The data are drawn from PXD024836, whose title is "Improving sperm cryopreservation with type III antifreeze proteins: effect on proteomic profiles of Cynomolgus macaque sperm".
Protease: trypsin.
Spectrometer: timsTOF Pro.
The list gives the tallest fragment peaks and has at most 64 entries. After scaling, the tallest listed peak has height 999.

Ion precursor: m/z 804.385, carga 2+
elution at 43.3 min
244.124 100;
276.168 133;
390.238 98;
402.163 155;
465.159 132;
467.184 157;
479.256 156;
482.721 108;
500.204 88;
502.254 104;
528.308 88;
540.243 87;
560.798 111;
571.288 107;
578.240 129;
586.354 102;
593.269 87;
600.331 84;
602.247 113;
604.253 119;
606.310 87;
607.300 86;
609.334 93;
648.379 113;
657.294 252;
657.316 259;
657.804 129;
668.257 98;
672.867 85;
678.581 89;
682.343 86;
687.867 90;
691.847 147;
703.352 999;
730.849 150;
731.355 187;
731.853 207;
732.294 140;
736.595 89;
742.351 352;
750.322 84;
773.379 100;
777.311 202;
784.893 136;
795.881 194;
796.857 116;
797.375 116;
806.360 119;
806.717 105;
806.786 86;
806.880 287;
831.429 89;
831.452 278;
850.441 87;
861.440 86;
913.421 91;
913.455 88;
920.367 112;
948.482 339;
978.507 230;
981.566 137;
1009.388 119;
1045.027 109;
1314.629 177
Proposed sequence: FFGDYFKPESDKK (0.99)
Modifications: none
Elemental formula: C77H106N16O22
Calculated mass: 1606.7668 Da
Share of listed intensity explained: 33%
Bond coverage: 8 of 12
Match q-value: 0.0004
Measured neutral mass: 1606.755 Da
Cleavage: one end was not made by the enzyme
Residues the ladder does not order: G3-D4, E9-S10, D11-K13
Assigned peaks: 703.352: y6, 831.452: y7, 657.316: y11++, 978.507: y8, 731.853: y12++ M+2, 777.311: b6, 795.881: prec-NH3++, 731.355: y12++ M+1, 467.184: b4, 730.849: y12++, 571.288: y9++, 390.238: y3, 606.310: y5